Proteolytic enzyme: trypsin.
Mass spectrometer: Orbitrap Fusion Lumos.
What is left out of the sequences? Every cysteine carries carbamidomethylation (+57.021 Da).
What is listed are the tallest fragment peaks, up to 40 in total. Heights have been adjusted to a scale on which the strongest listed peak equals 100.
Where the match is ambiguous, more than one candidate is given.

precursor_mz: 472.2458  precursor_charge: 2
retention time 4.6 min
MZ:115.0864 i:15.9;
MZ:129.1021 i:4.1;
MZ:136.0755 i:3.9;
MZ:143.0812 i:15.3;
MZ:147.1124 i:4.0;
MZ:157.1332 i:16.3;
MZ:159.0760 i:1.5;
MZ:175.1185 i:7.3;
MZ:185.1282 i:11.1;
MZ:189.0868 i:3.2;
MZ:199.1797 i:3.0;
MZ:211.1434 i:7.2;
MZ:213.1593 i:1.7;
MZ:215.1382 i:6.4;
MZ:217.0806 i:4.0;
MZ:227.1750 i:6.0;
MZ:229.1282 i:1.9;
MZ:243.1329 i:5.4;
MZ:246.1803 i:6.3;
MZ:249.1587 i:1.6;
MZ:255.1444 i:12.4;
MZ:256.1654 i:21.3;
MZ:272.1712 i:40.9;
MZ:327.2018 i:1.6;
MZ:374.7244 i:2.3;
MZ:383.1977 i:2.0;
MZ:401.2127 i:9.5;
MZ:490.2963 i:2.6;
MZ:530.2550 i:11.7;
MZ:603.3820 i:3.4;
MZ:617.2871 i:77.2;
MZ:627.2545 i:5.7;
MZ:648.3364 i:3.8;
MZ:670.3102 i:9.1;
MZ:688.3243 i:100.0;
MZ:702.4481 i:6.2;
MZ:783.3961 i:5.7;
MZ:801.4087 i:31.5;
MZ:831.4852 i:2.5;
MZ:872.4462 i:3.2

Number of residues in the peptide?
It contains 9 residues.

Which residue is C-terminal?
Arginine, i.e. R.

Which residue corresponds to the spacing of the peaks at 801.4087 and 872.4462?
The peaks are 71.0375 apart, matching alanine (A) with residue mass 71.0371.

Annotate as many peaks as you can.
a2 115.0864
b2 143.0812
internal-AL-CO 157.1332
internal-AS 159.0760
y1 175.1185
internal-AL 185.1282
internal-SE-CO 189.0868
internal-SE 217.0806
y2-NH3 255.1444
b3 256.1654
y2 272.1712
b4 327.2018
y3 401.2127
y4 530.2550
y5 617.2871
y6-H2O 670.3102
y6 688.3243
y7-H2O 783.3961
y7 801.4087
y8 872.4462

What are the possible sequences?
AALASEEPR, almost certain

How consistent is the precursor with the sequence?
Theoretical m/z 472.2458; mass error 0.0 ppm.

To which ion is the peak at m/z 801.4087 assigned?
That's y7 at m/z 801.4087, in other words the last 7 residues (LASEEPR), charge 1+.